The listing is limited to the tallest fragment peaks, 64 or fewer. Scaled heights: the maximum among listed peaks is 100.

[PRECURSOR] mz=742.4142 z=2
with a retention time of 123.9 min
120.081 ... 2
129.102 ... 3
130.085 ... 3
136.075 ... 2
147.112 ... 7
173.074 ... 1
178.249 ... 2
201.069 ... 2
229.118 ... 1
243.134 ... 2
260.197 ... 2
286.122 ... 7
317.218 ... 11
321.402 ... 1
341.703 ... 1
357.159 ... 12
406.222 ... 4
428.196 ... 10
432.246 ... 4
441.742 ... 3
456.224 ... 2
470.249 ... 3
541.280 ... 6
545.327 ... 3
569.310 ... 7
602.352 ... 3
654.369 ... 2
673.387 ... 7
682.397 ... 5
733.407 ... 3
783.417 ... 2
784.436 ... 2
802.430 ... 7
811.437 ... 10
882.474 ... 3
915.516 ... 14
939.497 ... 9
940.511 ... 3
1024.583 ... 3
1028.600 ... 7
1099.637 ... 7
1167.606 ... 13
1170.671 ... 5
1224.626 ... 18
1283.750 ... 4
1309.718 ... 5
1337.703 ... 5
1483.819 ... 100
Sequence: no peptide assigned

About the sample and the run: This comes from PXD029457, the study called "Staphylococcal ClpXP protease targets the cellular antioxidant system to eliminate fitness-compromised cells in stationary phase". Source species: Staphylococcus aureus. Proteolysis was carried out with trypsin. Tandem mass spectra were obtained on Orbitrap Fusion Lumos.